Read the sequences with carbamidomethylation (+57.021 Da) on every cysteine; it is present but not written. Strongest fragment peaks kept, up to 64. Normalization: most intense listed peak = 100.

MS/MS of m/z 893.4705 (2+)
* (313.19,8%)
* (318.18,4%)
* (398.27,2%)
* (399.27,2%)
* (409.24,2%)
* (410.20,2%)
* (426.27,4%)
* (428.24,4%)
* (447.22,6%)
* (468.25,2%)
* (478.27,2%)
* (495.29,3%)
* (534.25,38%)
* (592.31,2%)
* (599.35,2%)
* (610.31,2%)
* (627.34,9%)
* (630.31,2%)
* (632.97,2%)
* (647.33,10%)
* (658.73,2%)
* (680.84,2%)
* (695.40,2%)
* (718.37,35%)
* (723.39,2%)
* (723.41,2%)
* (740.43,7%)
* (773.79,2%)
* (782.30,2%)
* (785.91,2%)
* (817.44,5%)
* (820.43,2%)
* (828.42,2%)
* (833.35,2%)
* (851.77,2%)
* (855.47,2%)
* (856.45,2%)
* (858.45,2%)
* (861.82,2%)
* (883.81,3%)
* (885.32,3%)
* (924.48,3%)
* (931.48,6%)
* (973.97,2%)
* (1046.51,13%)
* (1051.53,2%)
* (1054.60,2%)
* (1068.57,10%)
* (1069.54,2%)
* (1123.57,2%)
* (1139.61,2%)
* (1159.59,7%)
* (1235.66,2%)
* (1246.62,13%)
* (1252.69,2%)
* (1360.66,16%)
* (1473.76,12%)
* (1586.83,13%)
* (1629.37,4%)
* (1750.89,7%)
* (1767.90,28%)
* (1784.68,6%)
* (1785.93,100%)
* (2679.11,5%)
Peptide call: AQLLNSLDNVAISEGNK
P(correct): 99%
Also possible: none
Mods: none | Precursor error: -0.2 ppm | Explained intensity: 76% | Bond coverage: 13 of 16 | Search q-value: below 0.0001 | Observed mass: 1784.926 Da
What each peak is:
y3	318.18
y4	447.22
y5	534.25
y6	647.33
y7	718.37
y8	817.44
y9	931.48
y10	1046.51
y11	1159.59
y12	1246.62
y13	1360.66
y13++	680.84
y14	1473.76
y15	1586.83
b3	313.19
b4	426.27
b6	627.34
b7	740.43
b10	1068.57
b11	1139.61
b12	1252.69
y6-NH3	630.31
b4-NH3	409.24
b6-NH3	610.31
b7-NH3	723.39
b10-NH3	1051.53
b12-NH3	1235.66
a4	398.27
a6	599.35
precursor	1785.93

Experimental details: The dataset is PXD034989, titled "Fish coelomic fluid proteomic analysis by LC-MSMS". The peptides come from proteins digested with trypsin. Instrument of acquisition: timsTOF Pro.